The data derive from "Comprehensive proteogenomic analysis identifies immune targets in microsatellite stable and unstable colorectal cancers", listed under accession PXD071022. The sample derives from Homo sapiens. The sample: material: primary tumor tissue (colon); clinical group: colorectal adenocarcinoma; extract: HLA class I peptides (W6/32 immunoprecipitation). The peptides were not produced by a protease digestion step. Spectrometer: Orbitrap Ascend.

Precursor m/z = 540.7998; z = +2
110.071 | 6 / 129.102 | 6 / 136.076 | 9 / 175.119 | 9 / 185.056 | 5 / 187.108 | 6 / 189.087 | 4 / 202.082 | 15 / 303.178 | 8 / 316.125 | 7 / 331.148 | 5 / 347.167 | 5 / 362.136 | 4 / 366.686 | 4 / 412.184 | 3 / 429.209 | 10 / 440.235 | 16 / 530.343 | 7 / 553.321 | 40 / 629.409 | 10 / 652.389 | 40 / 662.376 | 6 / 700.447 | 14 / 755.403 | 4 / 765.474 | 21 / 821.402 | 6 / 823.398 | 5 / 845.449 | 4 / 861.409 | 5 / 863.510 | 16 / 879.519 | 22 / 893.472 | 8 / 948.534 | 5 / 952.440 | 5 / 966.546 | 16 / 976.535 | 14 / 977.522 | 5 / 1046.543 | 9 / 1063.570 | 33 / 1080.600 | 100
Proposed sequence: NSNLVLHQR
Posterior probability: 60%
Other contenders: NSNLVIHQR, probability 35%
These differ only by I and L, which have the same mass.
Neutral mass: 1079.585 Da
Assignments, assuming the first: H immonium (110.07) | y1 (175.12) | b2-NH3 (185.06) | b2 (202.08) | y2 (303.18) | b3 (316.13) | b4-NH3 (412.18) | b4 (429.21) | y3 (440.24) | y4 (553.32) | y5 (652.39) | y6 (765.47) | y7 (879.52) | y8-H2O (948.53) | y8 (966.55)
Probably co-isolated: DTYAVVQKR, charge 2, m/z 540.30; its peaks: y4 (530.34) | y5 (629.41) | y6 (700.45) | y7 (863.51)